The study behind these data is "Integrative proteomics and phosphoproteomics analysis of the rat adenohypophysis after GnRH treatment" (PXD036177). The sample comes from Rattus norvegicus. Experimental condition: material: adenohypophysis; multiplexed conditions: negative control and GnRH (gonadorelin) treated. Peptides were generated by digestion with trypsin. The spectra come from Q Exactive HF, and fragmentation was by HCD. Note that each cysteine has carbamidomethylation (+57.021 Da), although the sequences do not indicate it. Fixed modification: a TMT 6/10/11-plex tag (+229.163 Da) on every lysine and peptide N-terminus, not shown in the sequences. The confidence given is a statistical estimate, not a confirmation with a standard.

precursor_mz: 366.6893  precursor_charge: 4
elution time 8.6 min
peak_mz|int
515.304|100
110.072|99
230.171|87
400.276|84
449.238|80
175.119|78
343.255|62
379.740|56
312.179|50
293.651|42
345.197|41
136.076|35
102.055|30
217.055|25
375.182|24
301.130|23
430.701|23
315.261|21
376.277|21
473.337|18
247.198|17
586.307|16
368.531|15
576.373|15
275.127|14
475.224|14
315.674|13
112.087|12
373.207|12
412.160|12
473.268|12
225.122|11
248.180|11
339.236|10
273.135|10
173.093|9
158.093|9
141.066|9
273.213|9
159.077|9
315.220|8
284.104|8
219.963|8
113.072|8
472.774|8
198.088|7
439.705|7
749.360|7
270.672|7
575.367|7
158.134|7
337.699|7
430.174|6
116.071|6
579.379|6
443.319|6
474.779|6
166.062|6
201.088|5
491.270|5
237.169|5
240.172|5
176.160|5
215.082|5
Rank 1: LGDAEYHHHR
P(correct): 99%
Other candidates: none
PTMs: only the fixed ones
Chemical formula: C61[13C]4H95N20[15N]O18
Theoretical neutral mass: 1462.7268 Da
Mass error: +0.8 ppm
Matched intensity: 68%
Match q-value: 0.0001
Order not fixed by the main ion series: none
Peak labels: {"515.304": "b3", "110.072": "Imm-H", "230.171": "whole tag", "400.276": "b2", "449.238": "y3", "175.119": "y1", "343.255": "b1", "312.179": "y2", "293.651": "y4^2", "136.076": "Imm-Y", "102.055": "Imm-E", "375.182": "y5^2", "301.130": "int. YH", "430.701": "y6-18^2", "315.261": "a1", "275.127": "int. HH", "475.224": "y7^2", "112.087": "Imm-R-17", "412.160": "int. EYH-18", "225.122": "y3^2", "273.135": "int. YH-28", "173.093": "int. AE-28", "158.093": "y1-17", "439.705": "y6^2", "749.360": "y5", "430.174": "int. EYH", "201.088": "int. AE"}